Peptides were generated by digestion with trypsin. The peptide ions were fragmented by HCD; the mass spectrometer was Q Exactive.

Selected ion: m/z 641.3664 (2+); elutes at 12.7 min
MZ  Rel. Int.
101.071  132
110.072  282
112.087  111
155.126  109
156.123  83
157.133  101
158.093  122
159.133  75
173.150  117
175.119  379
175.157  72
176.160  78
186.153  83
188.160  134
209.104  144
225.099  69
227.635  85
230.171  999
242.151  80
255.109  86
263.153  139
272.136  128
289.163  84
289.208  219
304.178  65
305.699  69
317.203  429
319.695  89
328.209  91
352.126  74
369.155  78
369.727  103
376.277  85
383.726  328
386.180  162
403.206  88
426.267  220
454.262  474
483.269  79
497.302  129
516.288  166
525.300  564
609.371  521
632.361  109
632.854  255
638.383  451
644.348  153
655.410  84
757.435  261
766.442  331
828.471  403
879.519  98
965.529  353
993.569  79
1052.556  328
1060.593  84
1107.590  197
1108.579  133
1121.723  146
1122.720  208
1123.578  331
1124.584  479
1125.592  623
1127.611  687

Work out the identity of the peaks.
m/z 175.119: y1 +R
m/z 289.163: y2 +N
m/z 403.206: y3 +N
m/z 516.288: y4 +L
m/z 644.348: y5 +Q
m/z 757.435: y6 +L
m/z 828.471: y7 +A
m/z 965.529: y8 +H
m/z 483.269: y8^2
m/z 317.203: b1 +(tmt)-S
m/z 454.262: b2 +H
m/z 525.300: b3 +A
m/z 638.383: b4 +L
m/z 319.695: b4^2
m/z 766.442: b5 +Q
m/z 383.726: b5^2
m/z 879.519: b6 +L
m/z 993.569: b7 +N
m/z 158.093: y1-17
m/z 272.136: y2-17
m/z 386.180: y3-17
m/z 289.208: a1
m/z 426.267: a2
m/z 497.302: a3
m/z 632.361: precursor-18^2
m/z 632.854: precursor-17^2
m/z 209.104: int HA
m/z 242.151: int LQ
m/z 101.071: imm Q
m/z 110.072: imm H
m/z 112.087: imm R-17
m/z 230.171: whole tag

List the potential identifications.
(tmt)-SHALQLNNR
Probability: 99%